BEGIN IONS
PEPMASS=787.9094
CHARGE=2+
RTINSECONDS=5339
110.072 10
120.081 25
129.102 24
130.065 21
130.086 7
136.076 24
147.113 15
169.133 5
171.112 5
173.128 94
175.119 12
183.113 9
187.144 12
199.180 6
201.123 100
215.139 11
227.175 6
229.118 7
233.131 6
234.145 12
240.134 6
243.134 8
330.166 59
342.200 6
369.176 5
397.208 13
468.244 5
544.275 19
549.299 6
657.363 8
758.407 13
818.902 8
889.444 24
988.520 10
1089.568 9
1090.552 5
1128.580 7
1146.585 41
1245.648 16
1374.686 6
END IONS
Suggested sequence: SLEVGTVMTLFYSK
Certainty: confident, 99%
Formula: C72H115N15O22S | Monoisotopic mass: 1573.8062 Da | Error: -1.2 ppm | Bonds covered: 12 of 13 | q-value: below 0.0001 | Source protein: 1-phosphatidylinositol 4,5-bisphosphate phosphodiesterase gamma-1 (PLCG1, P19174) | Taxon: Homo sapiens | Precursor neutral mass: 1573.804 Da
Peaks accounted for:
ion	m/z
imm(F)	120.08
y1-H2O	129.10
y1-NH3	130.09
imm(Y)	136.08
y1	147.11
a2	173.13
b2-H2O	183.11
internal TL-CO	187.14
b2	201.12
internal TL	215.14
internal EV	229.12
y2	234.15
internal LE	243.13
b3	330.17
internal LEV	342.20
y3	397.21
b5-H2O	468.24
y4	544.28
y5	657.36
y6	758.41
y7	889.44
y8	988.52
y9	1089.57
y10-H2O	1128.58
y10	1146.59
y11	1245.65
y12	1374.69

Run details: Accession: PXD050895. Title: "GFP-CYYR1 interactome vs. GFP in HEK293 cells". Sample organism: Homo sapiens. The proteins underwent trypsin digestion. Data were collected with HCD fragmentation on Q Exactive HF-X.